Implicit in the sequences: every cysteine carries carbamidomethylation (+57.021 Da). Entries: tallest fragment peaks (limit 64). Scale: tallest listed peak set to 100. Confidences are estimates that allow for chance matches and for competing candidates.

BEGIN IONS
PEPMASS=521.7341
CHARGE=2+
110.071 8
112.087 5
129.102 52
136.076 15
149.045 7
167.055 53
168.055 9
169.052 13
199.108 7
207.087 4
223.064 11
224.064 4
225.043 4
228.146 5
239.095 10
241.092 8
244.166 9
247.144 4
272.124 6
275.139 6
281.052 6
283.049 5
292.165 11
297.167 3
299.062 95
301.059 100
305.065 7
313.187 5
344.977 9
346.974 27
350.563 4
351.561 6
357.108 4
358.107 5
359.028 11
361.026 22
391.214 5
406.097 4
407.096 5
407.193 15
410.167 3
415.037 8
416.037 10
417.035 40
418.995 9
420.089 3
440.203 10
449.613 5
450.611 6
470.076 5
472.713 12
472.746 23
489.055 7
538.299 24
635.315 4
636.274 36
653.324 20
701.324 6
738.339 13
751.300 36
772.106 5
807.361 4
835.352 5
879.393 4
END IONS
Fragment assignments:
129.102 → y1-H2O
136.076 → immonium Y
244.166 → y2
275.139 → b2-NH3
292.165 → b2
313.187 → y3-H3PO4
391.214 → y7-H3PO4++
407.193 → b3
440.203 → y7++
472.746 → precursor-H3PO4++
538.299 → y5-H3PO4
636.274 → y5
653.324 → y6-H3PO4
701.324 → b6-H3PO4
751.300 → y6
879.393 → y7
Possible peptides: {"YKDPQS[Phospho]PK": "secure, 99%"}
Chemical formula: C43H68N11O17P | Backbone bonds with an ion: 4 of 7 | Stretches of unproven order: P4-S6, P7-K8

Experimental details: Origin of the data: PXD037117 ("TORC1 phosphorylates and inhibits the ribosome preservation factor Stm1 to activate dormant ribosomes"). The study covers Saccharomyces cerevisiae and Homo sapiens. Conditions of this sample: extract: phosphopeptides (Fe(III)-IMAC enrichment). Instrument = Orbitrap Fusion Lumos.